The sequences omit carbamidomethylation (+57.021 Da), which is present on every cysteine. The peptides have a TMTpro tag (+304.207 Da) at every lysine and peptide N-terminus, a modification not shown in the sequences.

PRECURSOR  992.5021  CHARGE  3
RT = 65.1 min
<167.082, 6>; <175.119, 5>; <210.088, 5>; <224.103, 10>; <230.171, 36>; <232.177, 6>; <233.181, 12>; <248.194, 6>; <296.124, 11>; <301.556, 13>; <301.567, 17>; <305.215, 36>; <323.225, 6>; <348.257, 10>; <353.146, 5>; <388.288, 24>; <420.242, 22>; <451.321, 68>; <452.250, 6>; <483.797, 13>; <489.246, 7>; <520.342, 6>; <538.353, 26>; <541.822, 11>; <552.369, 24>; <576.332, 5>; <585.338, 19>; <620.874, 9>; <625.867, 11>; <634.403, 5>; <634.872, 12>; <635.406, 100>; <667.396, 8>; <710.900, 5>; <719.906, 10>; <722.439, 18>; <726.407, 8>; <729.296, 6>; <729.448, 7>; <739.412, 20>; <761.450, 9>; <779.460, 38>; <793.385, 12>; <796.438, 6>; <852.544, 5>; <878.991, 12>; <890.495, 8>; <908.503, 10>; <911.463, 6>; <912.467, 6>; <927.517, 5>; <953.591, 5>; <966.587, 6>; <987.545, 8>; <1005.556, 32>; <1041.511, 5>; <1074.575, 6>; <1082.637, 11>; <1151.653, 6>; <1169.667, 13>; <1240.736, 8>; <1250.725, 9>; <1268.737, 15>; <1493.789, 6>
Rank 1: DKTESVTS[Phospho]GPLS[Phospho]PEGSPSK (confidence 75%); DKTESVT[Phospho]SGPLS[Phospho]PEGSPSK (confidence 20%)
Protein: Beta-adducin (Add2, Q9QYB8); Organism: Mus musculus
What each peak is (top candidate): 635.406 (y3), 451.321 (y1), 779.460 (y5), 305.215 (tag ion), 1005.556 (y7), 538.353 (y2), 420.242 (b1), 585.338 (b5++), 722.439 (y4), 1268.737 (b6), 1169.667 (b5), 634.872 (b6++), 541.822 (b4++), 1082.637 (b4), 625.867 (b6-H2O++), 719.906 (b8-H3PO4++), 908.503 (y6), 761.450 (y5-H2O), 1250.725 (b6-H2O), 1240.736 (a6), 987.545 (y7-H2O), 890.495 (y6-H2O), 520.342 (y2-H2O), 1151.653 (b5-H2O), 1074.575 (y8-H3PO4), 576.332 (b5-H2O++), 852.544 (b2), 953.591 (b3)

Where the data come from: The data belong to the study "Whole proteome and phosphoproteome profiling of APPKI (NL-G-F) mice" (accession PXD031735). Sample source (organism): Mus musculus. The sample: material: brain. Peptides were generated by digestion with trypsin. Fragment spectra were generated by HCD and measured on Q Exactive HF.